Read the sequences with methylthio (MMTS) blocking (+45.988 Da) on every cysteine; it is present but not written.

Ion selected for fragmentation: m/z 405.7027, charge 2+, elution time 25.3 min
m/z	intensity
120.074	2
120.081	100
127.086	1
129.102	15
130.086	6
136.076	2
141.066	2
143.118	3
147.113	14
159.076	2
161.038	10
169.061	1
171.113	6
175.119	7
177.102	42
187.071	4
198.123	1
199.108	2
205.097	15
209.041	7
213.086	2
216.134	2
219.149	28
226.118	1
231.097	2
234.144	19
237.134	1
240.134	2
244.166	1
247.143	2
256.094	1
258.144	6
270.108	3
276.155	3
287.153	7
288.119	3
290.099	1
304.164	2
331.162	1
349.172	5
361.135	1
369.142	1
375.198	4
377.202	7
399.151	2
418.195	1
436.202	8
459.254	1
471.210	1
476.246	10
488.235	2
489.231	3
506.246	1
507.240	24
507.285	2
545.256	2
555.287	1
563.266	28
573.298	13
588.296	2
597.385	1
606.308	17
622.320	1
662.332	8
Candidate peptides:
#1 GFVASDSK - 0.99
Elemental formula: C35H55N9O13; Bond coverage: 6 of 7; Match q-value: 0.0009; Neutral mass: 809.391 Da
Ions assigned:
mz,ion
120.081,immonium F
129.102,y1-H2O
130.086,y1-NH3
141.066,internal AS-H2O
143.118,internal VA-CO
147.113,y1
159.076,internal AS
171.113,internal VA
177.102,a2
205.097,b2
216.134,y2-H2O
219.149,internal FV-CO
234.144,y2
240.134,internal VAS-H2O
247.143,internal FV
258.144,internal VAS
290.099,internal SDS
304.164,b3
331.162,y3-H2O
349.172,y3
361.135,internal ASDS
375.198,b4
418.195,y4-H2O
436.202,y4
489.231,y5-H2O
507.240,y5
588.296,y6-H2O
606.308,y6

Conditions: The analysed material came from Marchantia polymorpha. Cleavage enzyme: trypsin. Fragmentation was carried out by HCD, with Orbitrap Exploris 480 as the instrument.